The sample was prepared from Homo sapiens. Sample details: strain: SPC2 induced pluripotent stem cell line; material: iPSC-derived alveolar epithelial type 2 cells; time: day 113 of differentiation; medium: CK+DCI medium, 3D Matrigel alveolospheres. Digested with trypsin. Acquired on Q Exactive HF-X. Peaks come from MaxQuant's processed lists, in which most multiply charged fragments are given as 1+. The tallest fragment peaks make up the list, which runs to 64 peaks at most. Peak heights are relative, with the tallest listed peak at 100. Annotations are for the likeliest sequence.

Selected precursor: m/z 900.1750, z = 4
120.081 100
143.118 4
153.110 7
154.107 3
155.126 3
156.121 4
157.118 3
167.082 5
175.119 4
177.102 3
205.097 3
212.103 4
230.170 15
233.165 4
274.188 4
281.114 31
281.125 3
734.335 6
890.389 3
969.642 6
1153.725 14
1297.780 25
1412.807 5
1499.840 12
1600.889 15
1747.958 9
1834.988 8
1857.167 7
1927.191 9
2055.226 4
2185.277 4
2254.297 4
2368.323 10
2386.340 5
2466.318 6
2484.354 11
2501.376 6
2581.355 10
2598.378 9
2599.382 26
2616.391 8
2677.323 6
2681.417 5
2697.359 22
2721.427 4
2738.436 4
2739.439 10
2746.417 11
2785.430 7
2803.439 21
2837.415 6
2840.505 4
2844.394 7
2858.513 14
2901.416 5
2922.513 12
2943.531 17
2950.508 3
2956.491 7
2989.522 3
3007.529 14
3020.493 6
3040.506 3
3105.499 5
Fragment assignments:
ion	m/z
F immonium	120.081
y11	1297.780
y14	1600.889
cleaved tag	230.170
y9	1153.725
y13	1499.840
y15	1747.958
y16	1834.988
y7	969.642
y12	1412.807
y1	175.119
Best candidate: [TMT6plex]-M[Oxidation]QNNSS[Phospho]PSIS[Phospho]PNTSFTSDGSPSPLGGIK[TMT6plex]R
ID confidence: very weak, 25%
Other contenders: [TMT6plex]-M[Oxidation]QNNSSPS[Phospho]IS[Phospho]PNTSFTSDGSPSPLGGIK[TMT6plex]R [very weak, 20%]; [TMT6plex]-M[Oxidation]QNNS[Phospho]S[Phospho]PSISPNTSFTSDGSPSPLGGIK[TMT6plex]R [very weak, 10%]; [TMT6plex]-M[Oxidation]QNNS[Phospho]SPSIS[Phospho]PNTSFTSDGSPSPLGGIK[TMT6plex]R [very weak, 10%]
The peaks do not settle the modification site.
Neutral mass: 3596.671 Da